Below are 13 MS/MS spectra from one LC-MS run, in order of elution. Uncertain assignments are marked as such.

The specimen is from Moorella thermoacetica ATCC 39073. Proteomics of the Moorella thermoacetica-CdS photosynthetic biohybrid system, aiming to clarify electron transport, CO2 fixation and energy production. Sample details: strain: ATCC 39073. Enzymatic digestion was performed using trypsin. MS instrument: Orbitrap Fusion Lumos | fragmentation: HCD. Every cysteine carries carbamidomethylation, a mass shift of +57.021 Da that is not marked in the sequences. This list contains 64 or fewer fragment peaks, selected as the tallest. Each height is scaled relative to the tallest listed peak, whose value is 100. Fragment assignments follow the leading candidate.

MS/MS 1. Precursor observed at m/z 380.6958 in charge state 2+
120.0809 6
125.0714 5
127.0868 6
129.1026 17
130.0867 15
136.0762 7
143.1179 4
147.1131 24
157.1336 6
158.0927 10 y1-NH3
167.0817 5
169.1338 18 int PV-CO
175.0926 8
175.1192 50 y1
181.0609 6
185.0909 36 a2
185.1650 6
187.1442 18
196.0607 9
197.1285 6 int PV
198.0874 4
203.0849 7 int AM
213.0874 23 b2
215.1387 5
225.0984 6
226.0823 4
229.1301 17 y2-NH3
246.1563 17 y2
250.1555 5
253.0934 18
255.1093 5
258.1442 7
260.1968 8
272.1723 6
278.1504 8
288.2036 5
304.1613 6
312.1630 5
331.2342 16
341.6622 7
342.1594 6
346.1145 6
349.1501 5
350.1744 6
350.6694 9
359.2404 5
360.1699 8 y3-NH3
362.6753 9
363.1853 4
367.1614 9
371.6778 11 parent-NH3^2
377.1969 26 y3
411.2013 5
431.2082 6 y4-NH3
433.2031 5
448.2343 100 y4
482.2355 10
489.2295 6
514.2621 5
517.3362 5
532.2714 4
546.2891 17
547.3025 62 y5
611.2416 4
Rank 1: DPVAMAR via the M+1 peak (0.99)
Backbone bonds with an ion: 5 of 6

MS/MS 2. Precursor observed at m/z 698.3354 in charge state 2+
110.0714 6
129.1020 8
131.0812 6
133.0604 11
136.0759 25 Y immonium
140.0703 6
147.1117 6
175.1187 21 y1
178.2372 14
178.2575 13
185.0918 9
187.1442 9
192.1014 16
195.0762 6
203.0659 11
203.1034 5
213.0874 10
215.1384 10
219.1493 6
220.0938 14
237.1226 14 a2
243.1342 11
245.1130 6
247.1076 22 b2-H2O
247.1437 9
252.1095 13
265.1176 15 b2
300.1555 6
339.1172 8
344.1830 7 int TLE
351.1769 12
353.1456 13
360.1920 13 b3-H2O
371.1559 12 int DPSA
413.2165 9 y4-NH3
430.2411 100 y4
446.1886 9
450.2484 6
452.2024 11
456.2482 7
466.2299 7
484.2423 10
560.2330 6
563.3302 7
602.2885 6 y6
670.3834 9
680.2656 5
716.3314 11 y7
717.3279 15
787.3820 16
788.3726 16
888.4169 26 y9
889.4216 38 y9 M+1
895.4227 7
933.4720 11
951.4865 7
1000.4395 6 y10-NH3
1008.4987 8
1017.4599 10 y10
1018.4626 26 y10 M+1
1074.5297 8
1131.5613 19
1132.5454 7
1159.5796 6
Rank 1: YTLETANGDPSAR via the M+1 peak (0.99)
Backbone bonds with an ion: 7 of 12

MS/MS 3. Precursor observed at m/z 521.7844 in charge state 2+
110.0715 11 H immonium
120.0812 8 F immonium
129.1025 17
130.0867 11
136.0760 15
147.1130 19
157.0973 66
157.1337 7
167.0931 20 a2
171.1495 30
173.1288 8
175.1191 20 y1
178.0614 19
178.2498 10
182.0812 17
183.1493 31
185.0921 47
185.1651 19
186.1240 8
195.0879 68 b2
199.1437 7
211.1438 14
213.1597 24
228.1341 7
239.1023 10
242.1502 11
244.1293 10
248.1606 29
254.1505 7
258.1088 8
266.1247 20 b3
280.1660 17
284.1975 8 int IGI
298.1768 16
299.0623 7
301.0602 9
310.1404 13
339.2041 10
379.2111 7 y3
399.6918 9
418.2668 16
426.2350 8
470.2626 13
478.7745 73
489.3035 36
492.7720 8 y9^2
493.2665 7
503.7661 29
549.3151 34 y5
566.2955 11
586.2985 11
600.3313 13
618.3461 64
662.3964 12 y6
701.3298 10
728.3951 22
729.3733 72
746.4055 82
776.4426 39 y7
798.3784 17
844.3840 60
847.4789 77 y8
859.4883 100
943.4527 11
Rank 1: GHANIGIFGR via the M+1 peak (0.99)
Backbone bonds with an ion: 7 of 9

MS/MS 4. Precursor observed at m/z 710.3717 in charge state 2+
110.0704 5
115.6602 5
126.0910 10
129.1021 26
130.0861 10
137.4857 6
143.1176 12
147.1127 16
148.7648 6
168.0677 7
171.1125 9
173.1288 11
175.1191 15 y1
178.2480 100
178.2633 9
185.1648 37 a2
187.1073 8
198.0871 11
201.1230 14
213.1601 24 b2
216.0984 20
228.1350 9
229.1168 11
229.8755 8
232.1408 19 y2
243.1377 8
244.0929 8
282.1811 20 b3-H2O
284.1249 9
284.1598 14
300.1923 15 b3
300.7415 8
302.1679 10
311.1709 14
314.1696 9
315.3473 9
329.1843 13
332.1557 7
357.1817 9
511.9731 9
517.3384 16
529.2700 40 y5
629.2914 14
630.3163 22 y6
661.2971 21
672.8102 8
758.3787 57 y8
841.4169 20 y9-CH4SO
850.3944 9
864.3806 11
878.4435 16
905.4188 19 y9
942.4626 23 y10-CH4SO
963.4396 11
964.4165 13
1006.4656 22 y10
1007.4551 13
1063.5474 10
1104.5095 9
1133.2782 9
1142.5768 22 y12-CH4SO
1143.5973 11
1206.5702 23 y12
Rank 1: IVSLTM(ox)GATPAEGR via the M+1 peak (0.99)
Backbone bonds with an ion: 9 of 13

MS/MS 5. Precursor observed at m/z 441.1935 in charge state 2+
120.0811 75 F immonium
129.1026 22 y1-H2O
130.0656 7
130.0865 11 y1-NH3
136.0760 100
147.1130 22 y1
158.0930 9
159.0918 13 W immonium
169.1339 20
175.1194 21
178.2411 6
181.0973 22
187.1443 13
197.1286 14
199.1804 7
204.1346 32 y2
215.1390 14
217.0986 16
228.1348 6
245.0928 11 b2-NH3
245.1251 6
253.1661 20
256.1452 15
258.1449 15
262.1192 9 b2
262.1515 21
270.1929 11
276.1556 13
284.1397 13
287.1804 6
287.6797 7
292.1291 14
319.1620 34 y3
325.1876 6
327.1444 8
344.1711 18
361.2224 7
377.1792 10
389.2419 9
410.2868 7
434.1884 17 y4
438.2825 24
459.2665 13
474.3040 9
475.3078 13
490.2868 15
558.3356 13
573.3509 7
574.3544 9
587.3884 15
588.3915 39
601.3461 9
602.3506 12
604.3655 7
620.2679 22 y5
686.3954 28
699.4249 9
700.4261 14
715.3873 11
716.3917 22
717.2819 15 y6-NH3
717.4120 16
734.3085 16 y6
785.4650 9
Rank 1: FNWDN(deam)GK (0.99)
Precursor mass error: +1.0 ppm
Backbone bonds with an ion: 6 of 6

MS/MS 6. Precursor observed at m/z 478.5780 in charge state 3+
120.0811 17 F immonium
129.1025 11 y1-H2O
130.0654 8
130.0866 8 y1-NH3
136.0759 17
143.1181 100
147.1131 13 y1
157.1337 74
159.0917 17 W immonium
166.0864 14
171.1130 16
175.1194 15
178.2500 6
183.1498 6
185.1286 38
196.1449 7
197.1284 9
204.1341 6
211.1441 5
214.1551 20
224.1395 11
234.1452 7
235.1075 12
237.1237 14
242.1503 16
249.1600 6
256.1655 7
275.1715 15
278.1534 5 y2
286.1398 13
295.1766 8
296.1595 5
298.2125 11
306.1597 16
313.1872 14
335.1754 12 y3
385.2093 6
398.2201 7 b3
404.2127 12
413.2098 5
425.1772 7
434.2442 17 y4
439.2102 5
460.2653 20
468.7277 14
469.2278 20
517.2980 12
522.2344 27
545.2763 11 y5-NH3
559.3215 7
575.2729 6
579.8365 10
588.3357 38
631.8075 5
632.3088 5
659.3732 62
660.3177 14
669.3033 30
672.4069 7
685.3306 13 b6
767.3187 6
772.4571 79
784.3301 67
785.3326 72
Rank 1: FLHTADWQVGMK via the M+1 peak (0.85)
Backbone bonds with an ion: 6 of 11

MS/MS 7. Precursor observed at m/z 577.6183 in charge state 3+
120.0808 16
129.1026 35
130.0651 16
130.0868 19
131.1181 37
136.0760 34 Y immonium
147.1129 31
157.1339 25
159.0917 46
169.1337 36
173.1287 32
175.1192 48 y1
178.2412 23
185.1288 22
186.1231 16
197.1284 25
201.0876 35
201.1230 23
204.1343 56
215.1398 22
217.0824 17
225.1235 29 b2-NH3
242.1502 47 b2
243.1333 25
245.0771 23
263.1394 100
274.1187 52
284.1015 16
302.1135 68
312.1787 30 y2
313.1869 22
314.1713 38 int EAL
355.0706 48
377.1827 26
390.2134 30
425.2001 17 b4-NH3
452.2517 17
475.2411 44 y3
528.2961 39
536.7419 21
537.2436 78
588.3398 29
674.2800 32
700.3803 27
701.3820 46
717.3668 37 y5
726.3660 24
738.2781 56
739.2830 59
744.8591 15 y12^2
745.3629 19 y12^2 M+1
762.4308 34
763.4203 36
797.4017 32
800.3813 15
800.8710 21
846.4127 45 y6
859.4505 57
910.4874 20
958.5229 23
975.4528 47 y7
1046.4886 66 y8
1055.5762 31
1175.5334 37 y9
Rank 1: LQEALEAEEELYHR via the M+1 peak (0.99)
Backbone bonds with an ion: 9 of 13

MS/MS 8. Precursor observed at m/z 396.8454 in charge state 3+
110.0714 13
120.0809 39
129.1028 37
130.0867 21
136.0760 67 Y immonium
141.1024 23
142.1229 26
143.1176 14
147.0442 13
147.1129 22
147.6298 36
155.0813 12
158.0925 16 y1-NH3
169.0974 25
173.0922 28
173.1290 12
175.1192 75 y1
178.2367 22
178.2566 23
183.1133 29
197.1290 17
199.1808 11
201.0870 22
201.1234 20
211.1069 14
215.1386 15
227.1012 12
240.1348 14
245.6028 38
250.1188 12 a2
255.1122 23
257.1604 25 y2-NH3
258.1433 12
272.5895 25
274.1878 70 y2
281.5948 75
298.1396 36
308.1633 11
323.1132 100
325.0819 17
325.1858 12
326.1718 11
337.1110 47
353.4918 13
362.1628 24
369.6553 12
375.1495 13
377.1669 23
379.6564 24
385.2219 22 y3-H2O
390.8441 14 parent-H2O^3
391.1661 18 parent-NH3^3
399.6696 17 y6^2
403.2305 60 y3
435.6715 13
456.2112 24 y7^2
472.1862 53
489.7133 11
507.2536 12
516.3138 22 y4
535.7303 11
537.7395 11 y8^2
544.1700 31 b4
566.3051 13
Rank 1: NYLDELEVR + a calcium ion in place of two protons (+37.947 Da) (site open) (0.90)

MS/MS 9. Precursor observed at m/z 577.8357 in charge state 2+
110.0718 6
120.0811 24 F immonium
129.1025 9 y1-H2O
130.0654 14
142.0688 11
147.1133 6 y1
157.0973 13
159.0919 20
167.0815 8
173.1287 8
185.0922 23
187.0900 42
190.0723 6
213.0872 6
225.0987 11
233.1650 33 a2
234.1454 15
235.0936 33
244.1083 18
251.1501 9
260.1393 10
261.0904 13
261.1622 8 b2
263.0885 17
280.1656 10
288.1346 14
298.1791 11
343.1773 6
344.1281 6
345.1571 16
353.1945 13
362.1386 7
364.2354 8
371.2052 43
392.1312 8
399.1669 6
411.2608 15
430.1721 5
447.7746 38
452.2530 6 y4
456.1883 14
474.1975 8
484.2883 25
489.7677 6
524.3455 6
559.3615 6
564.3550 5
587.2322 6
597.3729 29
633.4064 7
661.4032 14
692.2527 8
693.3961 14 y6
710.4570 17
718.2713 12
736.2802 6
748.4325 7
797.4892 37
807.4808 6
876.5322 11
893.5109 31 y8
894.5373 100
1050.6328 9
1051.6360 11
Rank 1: FLSILQASFK via the M+1 peak (0.50)

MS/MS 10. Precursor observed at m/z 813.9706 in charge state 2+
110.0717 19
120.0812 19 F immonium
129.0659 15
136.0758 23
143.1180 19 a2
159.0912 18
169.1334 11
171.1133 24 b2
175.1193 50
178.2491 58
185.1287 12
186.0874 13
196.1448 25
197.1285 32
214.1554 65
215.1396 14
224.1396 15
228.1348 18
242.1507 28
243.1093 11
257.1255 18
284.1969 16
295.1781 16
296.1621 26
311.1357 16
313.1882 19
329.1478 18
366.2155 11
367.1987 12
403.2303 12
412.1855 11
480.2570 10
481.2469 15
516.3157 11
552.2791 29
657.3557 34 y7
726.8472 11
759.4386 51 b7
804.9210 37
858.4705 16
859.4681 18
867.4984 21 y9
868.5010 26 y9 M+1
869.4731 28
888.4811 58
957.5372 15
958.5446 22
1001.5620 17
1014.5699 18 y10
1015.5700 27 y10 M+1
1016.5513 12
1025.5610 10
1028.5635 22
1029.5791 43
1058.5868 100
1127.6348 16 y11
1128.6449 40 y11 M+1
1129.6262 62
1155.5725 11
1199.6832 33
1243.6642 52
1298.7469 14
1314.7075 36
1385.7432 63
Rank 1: GIVQTIFPLPGDAAVK via the M+1 peak (0.45)

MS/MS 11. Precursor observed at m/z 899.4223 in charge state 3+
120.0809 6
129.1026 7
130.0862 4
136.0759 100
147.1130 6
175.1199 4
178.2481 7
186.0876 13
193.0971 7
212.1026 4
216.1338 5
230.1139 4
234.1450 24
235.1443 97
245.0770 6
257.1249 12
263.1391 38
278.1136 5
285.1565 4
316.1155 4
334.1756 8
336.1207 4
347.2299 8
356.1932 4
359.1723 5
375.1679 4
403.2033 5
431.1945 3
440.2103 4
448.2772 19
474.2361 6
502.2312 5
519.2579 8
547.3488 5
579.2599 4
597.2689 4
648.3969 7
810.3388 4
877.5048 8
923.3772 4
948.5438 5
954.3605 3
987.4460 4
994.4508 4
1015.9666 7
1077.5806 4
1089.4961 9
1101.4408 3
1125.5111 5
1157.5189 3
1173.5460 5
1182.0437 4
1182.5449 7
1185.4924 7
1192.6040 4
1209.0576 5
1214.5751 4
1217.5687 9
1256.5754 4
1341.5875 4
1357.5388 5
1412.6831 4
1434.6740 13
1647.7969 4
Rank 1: unidentified

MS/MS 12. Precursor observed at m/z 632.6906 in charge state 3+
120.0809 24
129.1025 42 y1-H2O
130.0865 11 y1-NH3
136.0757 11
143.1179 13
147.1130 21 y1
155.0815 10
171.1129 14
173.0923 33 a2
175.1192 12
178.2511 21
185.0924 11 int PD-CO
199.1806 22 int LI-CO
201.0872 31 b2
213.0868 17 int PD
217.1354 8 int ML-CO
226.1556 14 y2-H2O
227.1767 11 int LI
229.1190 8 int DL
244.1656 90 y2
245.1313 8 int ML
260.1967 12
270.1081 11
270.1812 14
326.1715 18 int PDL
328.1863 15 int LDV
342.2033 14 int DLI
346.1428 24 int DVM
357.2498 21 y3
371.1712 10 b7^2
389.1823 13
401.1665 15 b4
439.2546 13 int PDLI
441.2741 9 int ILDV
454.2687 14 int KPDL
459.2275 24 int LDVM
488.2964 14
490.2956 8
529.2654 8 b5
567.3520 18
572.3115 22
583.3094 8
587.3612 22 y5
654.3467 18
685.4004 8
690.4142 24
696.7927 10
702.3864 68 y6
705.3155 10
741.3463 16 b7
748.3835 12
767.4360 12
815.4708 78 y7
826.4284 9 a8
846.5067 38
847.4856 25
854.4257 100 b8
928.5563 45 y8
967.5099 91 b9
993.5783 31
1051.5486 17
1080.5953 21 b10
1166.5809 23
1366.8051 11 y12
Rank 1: AEAEKPDLIILDVMLPK via the M+1 peak (0.99)
Backbone bonds with an ion: 12 of 16
Protein match: Stage 0 sporulation protein A homolog (Moth_0070, Q2RMD0)

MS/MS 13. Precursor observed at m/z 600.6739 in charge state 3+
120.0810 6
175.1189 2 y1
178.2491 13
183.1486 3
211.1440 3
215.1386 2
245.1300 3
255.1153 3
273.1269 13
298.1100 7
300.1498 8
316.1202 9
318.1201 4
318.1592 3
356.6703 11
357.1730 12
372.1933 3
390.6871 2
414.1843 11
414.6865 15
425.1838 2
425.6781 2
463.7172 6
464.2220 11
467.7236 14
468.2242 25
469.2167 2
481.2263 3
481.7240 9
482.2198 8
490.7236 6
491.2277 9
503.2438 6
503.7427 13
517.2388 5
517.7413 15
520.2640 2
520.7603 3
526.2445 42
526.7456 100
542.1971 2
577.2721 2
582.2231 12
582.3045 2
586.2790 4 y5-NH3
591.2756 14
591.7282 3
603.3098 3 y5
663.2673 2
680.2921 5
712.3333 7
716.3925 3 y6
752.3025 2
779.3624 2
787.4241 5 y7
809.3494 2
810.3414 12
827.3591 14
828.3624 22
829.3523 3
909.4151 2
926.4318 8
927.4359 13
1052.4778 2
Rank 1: MTIELITPIAIEEGLR via the M+1 peak (0.50)